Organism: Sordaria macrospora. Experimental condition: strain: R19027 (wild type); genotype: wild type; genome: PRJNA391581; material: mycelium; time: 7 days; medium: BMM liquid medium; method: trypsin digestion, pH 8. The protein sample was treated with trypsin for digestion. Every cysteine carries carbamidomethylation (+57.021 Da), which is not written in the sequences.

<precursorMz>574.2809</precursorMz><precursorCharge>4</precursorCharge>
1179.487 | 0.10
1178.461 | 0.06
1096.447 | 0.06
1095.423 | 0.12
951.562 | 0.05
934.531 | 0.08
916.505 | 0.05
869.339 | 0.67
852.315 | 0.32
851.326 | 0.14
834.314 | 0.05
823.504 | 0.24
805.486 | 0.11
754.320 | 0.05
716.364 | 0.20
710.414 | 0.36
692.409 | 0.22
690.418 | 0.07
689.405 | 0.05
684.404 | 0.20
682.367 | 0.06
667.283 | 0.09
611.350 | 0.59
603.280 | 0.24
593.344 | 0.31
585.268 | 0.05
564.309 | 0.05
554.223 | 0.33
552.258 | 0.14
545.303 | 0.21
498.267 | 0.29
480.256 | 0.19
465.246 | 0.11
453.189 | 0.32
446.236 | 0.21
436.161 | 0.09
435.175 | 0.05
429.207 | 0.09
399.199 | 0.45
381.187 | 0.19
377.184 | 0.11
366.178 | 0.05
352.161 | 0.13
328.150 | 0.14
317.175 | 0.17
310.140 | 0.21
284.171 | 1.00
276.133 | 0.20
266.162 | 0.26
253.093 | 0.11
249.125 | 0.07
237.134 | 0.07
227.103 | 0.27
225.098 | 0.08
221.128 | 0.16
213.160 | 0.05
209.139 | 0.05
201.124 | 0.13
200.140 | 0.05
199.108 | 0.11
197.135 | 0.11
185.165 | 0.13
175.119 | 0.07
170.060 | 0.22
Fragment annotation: y2+ at 284.171 | y3+ at 399.199 | y4+ at 498.267 | y5+ at 611.350 | y6+ at 710.414 | y7+ at 823.504 | y8+ at 951.562 | b3+ at 453.189 | b4+ at 552.258 | b5+ at 667.283 | b6+ at 754.320 | b7+ at 869.339 | b7++ at 435.175 | y2-H2O+ at 266.162 | y3-H2O+ at 381.187 | y4-H2O+ at 480.256 | y8-NH3+ at 934.531 | b7-H2O+ at 851.326 | int(LV-CO) at 185.165 | int(PE-CO) at 199.108 | int(HV-CO) at 209.139 | int(LV) at 213.160 | int(TF-CO) at 221.128 | int(N(+0.98)H-CO) at 225.098 | int(PE) at 227.103 | int(HV) at 237.134 | int(TF) at 249.125 | int(N(+0.98)H) at 253.093 | int(FQ) at 276.133 | int(PET-H2O) at 310.140 | int(PET) at 328.150 | int(HVD) at 352.161 | int(EHV) at 366.178 | int(TFQ) at 377.184 | int(LVN(+0.98)H) at 465.246 | int(PETFQ) at 603.280 | int(PETFQL) at 716.364
Top hit: WEHVDSDPETFQLVLVN(+0.98)HK
ID confidence: 99%
Modified residues: deamidation on N17
Calculated mass: 2293.1015 Da
Mass error: -3.1 ppm
Share of listed intensity explained: 68%
Cleavages seen: 12 of 18
Protein match: Yeast cell wall synthesis Kre9/Knh1-like N-terminal domain-containing protein (SMACR_01108, A0A8S8ZQT2)
Location: 39-57
Taxon: Sordaria macrospora